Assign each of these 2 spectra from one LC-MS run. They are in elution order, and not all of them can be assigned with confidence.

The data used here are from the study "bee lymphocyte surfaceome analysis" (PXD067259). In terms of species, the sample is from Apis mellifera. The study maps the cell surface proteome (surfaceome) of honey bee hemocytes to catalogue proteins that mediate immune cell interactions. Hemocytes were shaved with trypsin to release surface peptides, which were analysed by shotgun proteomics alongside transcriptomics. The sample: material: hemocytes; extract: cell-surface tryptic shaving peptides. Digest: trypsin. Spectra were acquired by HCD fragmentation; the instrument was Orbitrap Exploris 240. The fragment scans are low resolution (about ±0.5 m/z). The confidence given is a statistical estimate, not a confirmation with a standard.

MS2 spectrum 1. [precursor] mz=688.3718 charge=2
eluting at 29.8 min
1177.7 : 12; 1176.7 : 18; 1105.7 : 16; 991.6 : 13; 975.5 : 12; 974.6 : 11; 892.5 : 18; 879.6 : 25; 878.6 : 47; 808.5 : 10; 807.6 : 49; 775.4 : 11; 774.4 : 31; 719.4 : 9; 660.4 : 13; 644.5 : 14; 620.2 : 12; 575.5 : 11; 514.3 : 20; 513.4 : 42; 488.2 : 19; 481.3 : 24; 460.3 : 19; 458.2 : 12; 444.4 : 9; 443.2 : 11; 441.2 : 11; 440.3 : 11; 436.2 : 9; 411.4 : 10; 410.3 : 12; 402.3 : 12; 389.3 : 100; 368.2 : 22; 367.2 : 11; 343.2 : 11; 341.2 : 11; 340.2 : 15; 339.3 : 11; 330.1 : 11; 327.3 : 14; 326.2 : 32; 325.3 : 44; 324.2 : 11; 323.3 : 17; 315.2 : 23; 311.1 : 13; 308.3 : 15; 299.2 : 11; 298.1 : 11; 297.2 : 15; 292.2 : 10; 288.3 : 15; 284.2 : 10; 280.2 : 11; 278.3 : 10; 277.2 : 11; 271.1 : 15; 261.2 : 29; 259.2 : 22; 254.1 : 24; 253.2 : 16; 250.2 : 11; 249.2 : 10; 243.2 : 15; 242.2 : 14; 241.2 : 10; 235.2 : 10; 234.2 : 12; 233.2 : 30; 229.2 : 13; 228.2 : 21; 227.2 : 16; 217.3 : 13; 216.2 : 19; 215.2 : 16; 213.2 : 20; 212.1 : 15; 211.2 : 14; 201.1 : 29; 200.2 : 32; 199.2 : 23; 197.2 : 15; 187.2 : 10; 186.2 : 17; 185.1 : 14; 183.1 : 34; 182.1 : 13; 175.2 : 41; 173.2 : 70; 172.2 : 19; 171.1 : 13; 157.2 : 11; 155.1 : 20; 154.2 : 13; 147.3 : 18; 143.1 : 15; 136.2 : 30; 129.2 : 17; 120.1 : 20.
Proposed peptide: QAANLAYLEQVR (confidence 0.98)
Ions assigned: y1+ (175.2) | y3+ (402.3) | y5+ (644.5) | y6+ (807.6) | y7+ (878.6) | y8+ (991.6) | y9+ (1105.7) | y10+ (1176.7) | b2+ (200.2) | b3+ (271.1) | y1-H2O+ (157.2) | y4-H2O+ (513.4) | b2-H2O+ (182.1) | b2-NH3+ (183.1) | b3-H2O+ (253.2) | b3-NH3+ (254.1) | b4-H2O+ (367.2) | b4-NH3+ (368.2) | b5-NH3+ (481.3) | a2+ (172.2) | a3+ (243.2) | b9+ or y8-NH3+ (974.6) | immonium Y (136.2) | y4-H2O+ isotope (514.3) | y6+ isotope (808.5) | y7+ isotope (879.6) | y10+ isotope (1177.7)

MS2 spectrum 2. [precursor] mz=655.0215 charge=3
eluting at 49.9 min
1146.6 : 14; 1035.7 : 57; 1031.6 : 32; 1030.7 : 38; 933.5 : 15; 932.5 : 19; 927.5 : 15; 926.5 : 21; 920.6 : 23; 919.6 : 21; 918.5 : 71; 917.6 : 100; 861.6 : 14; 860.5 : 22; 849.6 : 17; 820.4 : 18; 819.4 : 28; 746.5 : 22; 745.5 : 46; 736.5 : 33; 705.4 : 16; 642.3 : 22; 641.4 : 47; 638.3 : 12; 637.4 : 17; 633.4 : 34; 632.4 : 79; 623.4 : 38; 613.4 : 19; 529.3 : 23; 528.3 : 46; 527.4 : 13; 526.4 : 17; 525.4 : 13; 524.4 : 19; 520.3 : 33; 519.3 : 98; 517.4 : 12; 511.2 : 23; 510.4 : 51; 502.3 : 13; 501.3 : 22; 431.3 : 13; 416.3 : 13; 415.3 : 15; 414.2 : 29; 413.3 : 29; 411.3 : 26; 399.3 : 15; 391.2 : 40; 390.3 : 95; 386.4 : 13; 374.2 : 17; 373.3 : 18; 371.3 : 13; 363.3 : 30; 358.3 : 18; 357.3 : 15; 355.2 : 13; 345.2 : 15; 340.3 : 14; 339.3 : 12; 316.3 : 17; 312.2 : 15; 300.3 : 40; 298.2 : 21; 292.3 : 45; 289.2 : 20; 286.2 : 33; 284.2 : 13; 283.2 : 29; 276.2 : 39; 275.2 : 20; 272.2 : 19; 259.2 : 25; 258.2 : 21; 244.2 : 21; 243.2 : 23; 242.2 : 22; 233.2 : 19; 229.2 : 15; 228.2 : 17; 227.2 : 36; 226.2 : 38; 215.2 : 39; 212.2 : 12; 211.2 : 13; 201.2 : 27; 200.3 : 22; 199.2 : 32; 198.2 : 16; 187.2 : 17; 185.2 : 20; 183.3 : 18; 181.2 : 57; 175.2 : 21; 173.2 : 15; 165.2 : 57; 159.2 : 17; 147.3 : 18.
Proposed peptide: NELIYIKETVHSIFEK (confidence 0.20) or IEDLGAILEEHLILDNR (confidence 0.15)
Ions assigned (first sequence): y1+ (147.3) | y2+ (276.2) | y5+ (623.4) | y14++ (860.5) | b3+ (357.3) | y2-H2O+ (258.2) | y2-NH3+ (259.2) | b3-H2O+ (339.3)